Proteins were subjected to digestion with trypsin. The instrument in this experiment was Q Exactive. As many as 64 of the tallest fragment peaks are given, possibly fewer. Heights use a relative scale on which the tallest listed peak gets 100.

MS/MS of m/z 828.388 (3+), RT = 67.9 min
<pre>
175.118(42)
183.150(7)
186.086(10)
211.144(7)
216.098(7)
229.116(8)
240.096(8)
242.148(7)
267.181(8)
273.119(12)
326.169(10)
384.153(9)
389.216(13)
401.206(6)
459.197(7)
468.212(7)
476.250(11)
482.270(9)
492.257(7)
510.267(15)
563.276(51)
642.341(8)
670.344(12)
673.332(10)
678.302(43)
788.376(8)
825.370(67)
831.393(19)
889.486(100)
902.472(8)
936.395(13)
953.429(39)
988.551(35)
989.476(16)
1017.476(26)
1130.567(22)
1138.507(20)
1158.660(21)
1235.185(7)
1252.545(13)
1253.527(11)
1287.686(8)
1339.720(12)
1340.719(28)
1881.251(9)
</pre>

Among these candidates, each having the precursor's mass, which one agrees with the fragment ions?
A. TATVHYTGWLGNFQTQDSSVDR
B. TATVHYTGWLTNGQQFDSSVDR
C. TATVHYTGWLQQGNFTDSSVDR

Option B. The b and y ion matches total 10 for A, 14 for B and 10 for C.

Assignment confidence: 99%
Fragment ions:
y7 825.370
y5 563.276
y6 678.302
y1 175.118
y8 953.429
b9 1017.476
b10 1130.567
y10 1138.507
b8 831.393
a9 989.476
b5 510.267
y11 1252.545
y3 389.216
y8-NH3 936.395
y2-NH3 273.119
y4 476.250
int. GQ 186.086
b6 673.332
a5 482.270
y8-H2O^2+ 468.212
int. HYTG 459.197
b5-H2O 492.257
int. TN 216.098